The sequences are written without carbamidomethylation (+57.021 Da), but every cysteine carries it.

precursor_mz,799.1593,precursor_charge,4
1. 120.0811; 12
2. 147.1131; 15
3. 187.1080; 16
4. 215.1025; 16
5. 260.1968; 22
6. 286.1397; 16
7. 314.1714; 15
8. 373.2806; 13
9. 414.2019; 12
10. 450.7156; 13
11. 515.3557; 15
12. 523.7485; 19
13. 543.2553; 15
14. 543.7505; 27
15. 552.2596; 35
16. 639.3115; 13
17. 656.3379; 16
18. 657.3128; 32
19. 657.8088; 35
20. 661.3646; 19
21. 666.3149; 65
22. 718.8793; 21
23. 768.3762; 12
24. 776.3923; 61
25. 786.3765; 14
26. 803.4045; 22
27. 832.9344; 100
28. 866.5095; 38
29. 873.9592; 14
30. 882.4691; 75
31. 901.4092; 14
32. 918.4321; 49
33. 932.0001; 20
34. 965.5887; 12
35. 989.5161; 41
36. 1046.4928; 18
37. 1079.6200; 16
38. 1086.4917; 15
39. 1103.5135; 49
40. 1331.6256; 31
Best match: QLREEFDQGLDVVLDDNQNVHDVAALLK 0.99
PTMs: none | Elemental formula: C138H221N39O48 | Precursor mass error: +0.9 ppm | Intensity explained: 98% | Species: Homo sapiens | Measured neutral mass: 3192.608 Da | Residues whose order the peaks leave open: Q1-E5, N17-Q18, N19-V20, H21-V23
Ion assignments: {"120.0811": "F immonium", "147.1131": "y(1)+", "187.1080": "int(DV-CO)", "215.1025": "int(DV)", "260.1968": "y(2)+", "286.1397": "int(GLD)", "314.1714": "int(DVV)", "373.2806": "y(3)+", "414.2019": "int(DQGL)", "450.7156": "b(7)-H2O++", "515.3557": "y(5)+", "523.7485": "b(8)++", "543.2553": "b(9)-H2O++", "543.7505": "b(9)-NH3++", "552.2596": "b(9)++", "639.3115": "b(5)-NH3+", "656.3379": "b(5)+", "657.3128": "b(11)-H2O++", "657.8088": "b(11)-NH3++", "661.3646": "y(12)++", "666.3149": "b(11)++", "718.8793": "y(13)++", "776.3923": "y(14)++", "786.3765": "b(6)-NH3+", "803.4045": "b(6)+", "832.9344": "y(15)++", "866.5095": "y(8)+", "873.9592": "y(16)-NH3++", "882.4691": "y(16)++", "901.4092": "b(7)-NH3+", "918.4321": "b(7)+", "932.0001": "y(17)++", "989.5161": "y(18)++", "1046.4928": "b(8)+", "1079.6200": "y(10)+", "1086.4917": "b(9)-NH3+", "1103.5135": "b(9)+", "1331.6256": "b(11)+"}

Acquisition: Species sampled: Homo sapiens. Enzyme used for proteolysis: trypsin. Precursor fragmentation: HCD.